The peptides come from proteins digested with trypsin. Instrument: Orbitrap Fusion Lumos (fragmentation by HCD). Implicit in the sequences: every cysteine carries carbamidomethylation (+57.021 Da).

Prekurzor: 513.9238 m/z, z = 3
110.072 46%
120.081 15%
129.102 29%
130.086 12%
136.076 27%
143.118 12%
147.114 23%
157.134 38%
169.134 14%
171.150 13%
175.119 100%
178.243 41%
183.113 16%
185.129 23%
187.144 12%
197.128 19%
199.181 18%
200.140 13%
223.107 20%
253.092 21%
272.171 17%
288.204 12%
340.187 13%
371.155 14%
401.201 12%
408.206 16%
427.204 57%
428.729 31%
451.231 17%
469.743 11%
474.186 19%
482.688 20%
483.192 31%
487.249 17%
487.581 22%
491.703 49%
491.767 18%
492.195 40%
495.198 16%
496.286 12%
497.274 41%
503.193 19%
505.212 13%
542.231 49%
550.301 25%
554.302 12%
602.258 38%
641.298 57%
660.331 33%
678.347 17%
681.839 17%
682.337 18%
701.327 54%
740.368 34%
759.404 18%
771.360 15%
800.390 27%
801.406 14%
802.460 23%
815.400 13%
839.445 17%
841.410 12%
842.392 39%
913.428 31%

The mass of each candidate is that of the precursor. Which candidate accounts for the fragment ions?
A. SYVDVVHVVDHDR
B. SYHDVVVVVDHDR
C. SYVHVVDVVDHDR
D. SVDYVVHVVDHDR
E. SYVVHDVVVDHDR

B. The b and y ions that match come to 6 for A, 10 for B, 6 for C, 6 for D and 8 for E.

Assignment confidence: firm, 99%
Fragment matches: 110.072 imm H, 136.076 imm Y, 175.119 y1, 223.107 a2, 427.204 y3, 451.231 int. HDVV, 503.193 b4, 542.231 y4, 602.258 b5, 641.298 y5, 701.327 b6, 740.368 y6, 800.390 b7, 839.445 y7